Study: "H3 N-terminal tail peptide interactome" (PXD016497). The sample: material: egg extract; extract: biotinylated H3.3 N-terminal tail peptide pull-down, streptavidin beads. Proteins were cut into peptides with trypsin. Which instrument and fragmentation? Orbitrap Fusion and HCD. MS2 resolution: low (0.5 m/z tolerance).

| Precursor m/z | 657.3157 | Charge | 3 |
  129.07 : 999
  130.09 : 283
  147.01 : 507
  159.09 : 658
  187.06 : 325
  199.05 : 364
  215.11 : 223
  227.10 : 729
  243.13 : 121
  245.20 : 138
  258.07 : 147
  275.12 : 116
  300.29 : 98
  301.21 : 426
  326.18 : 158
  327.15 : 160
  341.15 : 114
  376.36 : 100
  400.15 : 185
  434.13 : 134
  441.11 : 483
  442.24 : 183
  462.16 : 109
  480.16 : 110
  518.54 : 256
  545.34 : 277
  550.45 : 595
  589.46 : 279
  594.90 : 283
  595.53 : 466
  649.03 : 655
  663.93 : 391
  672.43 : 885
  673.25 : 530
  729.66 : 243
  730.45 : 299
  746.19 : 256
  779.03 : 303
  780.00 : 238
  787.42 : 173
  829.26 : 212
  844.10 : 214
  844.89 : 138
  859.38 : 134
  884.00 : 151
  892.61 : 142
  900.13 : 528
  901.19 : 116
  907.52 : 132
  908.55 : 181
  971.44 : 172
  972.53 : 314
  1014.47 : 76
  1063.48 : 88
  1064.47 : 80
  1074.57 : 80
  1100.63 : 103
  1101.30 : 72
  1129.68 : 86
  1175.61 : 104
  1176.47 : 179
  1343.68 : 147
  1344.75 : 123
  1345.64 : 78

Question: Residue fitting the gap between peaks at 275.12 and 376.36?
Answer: The gap comes to 101.24. The residue that fits is threonine (T), residue mass 101.05.

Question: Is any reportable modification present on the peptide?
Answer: No modification to report.

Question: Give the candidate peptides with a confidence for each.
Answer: {"SVPEVDPATNMHTSQTQK": "99%"}

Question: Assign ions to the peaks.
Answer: 129.07 y1-H2O | 672.43 y12++ | 159.09 a2 | 147.01 y1 | 595.53 y16+++ | 187.06 b2 | 729.66 y13++ | 844.10 y15++ | 829.26 y7 | 1343.68 y12 | 258.07 y2-NH3 | 892.61 y16++ | 1344.75 y12 iso1 | 275.12 y2 | 1175.61 y10 | 376.36 y3 | 1074.57 y9

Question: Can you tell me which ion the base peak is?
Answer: The ion y1-H2O gives the peak at m/z 129.07; it corresponds to the last residue (K), charge 1+ after loss of water.

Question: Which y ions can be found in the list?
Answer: y1, y2, y3, y7, y9, y10, y12, y13, y15 and y16.

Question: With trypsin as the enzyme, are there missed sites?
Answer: Count: 0.

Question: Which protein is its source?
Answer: TOM1-like protein 2 (tom1l2, Q68FJ8), residues 168 to 185 (not unique: other genes encoding it, 3).